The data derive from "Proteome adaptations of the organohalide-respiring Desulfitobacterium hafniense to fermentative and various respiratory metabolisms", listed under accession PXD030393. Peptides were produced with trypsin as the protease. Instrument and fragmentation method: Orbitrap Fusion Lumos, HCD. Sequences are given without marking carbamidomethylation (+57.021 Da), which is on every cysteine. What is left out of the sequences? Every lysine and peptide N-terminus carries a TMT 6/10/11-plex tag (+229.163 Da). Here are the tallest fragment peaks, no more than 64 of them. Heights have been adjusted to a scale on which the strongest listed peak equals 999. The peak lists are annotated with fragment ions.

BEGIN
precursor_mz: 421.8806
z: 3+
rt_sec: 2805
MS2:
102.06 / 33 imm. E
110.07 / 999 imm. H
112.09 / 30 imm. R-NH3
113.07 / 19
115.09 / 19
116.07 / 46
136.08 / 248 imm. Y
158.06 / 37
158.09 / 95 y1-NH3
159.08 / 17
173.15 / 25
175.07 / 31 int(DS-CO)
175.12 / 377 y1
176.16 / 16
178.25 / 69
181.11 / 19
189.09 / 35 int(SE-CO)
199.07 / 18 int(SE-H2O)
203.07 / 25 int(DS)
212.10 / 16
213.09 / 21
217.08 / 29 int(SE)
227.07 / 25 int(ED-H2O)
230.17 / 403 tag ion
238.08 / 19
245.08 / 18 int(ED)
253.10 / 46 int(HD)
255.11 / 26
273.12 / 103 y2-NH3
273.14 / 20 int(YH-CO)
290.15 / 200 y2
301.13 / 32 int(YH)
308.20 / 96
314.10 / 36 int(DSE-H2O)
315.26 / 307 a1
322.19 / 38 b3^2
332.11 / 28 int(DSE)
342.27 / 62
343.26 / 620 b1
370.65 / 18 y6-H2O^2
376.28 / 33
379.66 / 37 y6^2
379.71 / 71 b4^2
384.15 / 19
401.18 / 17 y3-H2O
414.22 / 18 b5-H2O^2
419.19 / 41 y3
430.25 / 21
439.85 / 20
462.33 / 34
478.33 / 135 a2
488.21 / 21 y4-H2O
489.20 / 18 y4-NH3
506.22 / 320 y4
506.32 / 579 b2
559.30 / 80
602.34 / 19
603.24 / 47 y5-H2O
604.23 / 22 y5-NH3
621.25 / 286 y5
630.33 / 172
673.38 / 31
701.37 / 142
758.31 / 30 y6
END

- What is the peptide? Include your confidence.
  * IYHDSEDR, probability 0.99

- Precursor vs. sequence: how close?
  Calculated m/z 421.8771 implies an error of +8.3 ppm.

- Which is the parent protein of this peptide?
  RNA binding S1 domain protein (Dhaf_2903, B8FYK3), residues 54 to 61.

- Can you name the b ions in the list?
  b1, b2, b3 and b4.

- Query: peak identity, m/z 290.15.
  Ion: y2. m/z: 290.15. Corresponds to the last 2 residues (DR), charge 1+.